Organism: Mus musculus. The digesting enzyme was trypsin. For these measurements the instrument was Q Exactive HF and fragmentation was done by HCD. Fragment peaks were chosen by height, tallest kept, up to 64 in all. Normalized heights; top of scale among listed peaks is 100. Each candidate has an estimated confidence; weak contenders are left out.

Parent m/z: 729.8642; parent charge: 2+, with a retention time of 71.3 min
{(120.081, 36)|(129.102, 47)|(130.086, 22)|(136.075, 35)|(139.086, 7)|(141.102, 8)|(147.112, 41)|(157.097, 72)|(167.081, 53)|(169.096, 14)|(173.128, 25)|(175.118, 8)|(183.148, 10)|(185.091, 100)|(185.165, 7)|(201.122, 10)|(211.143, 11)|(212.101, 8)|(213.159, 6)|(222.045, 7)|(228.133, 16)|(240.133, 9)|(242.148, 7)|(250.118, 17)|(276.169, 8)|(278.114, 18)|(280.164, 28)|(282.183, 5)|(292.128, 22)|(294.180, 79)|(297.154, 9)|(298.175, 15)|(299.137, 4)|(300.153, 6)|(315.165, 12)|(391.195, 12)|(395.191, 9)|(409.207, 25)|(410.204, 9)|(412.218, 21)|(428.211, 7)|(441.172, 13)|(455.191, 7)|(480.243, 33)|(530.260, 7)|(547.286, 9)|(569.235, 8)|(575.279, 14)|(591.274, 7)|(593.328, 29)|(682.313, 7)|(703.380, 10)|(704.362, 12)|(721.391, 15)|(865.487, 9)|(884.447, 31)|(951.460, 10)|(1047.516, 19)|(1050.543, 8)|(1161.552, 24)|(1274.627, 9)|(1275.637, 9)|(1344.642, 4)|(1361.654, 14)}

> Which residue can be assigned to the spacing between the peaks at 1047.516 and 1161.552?
The gap equals 114.036 and corresponds to asparagine (N), which has a residue mass of 114.043.

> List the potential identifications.
PSINYYQLADFK
Probability: 99%

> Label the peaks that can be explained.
{"F immonium": 120.081, "y1-H2O": 129.102, "y1-NH3": 130.086, "Y immonium": 136.075, "y1": 147.112, "a2": 157.097, "b2-H2O": 167.081, "internal-SI-CO": 173.128, "b2": 185.091, "internal-SI": 201.122, "internal-IN": 228.133, "internal-QL": 242.148, "internal-NY-CO": 250.118, "y2-H2O": 276.169, "internal-NY": 278.114, "b3-H2O": 280.164, "internal-YQ": 292.128, "y2": 294.180, "internal-SIN-H2O": 297.154, "b3": 298.175, "internal-LAD": 300.153, "internal-SIN": 315.165, "y3-H2O": 391.195, "b4-NH3": 395.191, "y3": 409.207, "b4": 412.218, "internal-QLAD": 428.211, "internal-NYY": 441.172, "internal-YYQ": 455.191, "y4": 480.243, "a5": 547.286, "internal-NYYQ": 569.235, "b5": 575.279, "y5": 593.328, "y6-H2O": 703.380, "y6-NH3": 704.362, "y6": 721.391, "y7": 884.447, "y8": 1047.516, "y9": 1161.552, "y10": 1274.627, "y10 13C": 1275.637, "y11-NH3": 1344.642, "y11": 1361.654}

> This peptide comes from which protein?
Ribonuclease T2-B (Rnaset2b, C0HKG6), residues 162 to 173.